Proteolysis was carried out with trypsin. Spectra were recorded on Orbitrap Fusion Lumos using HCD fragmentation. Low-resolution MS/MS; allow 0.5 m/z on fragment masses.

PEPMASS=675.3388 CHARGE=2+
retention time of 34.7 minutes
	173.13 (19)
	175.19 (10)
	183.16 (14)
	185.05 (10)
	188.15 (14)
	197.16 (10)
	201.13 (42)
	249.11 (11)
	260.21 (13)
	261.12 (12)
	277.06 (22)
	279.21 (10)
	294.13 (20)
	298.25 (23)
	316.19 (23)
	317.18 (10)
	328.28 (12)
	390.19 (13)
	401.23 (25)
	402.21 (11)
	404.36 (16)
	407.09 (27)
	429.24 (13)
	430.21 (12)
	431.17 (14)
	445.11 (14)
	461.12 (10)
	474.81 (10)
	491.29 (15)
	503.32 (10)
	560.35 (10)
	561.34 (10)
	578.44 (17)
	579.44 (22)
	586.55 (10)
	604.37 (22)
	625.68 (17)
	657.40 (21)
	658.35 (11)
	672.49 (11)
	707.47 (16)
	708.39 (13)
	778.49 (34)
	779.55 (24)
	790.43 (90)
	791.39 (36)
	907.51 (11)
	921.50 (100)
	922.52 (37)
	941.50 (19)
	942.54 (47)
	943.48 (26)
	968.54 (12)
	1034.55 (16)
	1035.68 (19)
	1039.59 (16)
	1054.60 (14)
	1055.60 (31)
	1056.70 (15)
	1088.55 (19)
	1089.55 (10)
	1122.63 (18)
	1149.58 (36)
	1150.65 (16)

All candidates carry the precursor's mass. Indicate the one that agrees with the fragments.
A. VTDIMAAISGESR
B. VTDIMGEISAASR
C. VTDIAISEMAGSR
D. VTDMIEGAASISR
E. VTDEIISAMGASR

VTDIMGEISAASR, option B.

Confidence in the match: 99%
Fragment ions:
* 173.13 = a2
* 175.19 = y1
* 183.16 = b2-H2O
* 201.13 = b2
* 298.25 = b3-H2O
* 316.19 = b3
* 401.23 = a4
* 404.36 = y4
* 429.24 = b4
* 491.29 = y5
* 560.35 = b5
* 604.37 = y6
* 790.43 = y8
* 791.39 = y8+i
* 921.50 = y9
* 922.52 = y9+i
* 1034.55 = y10
* 1088.55 = b11
* 1089.55 = b11+i
* 1149.58 = y11
* 1150.65 = y11+i